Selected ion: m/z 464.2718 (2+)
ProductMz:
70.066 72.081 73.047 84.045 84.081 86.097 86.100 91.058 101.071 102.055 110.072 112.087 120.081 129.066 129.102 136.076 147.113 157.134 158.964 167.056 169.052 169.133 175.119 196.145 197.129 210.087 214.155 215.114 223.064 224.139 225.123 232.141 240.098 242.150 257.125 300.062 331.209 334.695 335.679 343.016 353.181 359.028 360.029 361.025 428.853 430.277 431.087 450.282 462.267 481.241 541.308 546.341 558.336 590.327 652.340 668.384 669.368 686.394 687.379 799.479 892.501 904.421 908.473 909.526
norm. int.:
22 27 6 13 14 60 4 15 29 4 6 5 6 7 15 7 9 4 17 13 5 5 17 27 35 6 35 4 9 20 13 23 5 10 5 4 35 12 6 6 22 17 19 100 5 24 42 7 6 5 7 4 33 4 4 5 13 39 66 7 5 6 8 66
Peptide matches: {"QLQQVVGR": "99%"}
Molecular formula: C39H70N14O12
Monoisotopic mass: 926.5298 Da
Error: -0.8 ppm
Protein's organism: Nitrososphaera viennensis
Neutral mass: 926.529 Da
Peak identities:
175.119: y1
232.141: y2
331.209: y3
430.277: y4
558.336: y5
686.394: y6
799.479: y7
242.150: b2
215.114: y2-NH3
541.308: y5-NH3
669.368: y6-NH3
224.139: b2-H2O
225.123: b2-NH3
353.181: b3-NH3
481.241: b4-NH3
101.071: a1
214.155: a2
72.081: imm. V
84.045: imm. Q-NH3
86.097: imm. L/I
112.087: imm. R-NH3

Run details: Sample from Nitrososphaera viennensis EN76. Conditions of this sample: strain: EN76; material: membrane fraction; medium: freshwater medium with ammonium chloride and pyruvate; setting: continuous bioreactor culture; extract: n-dodecyl-beta-D-maltoside solubilised membrane proteins, gel bands. Proteolysis: trypsin. The mass spectrometer was Q Exactive HF. Charge deconvolution was applied to those fragments whose charge was readable.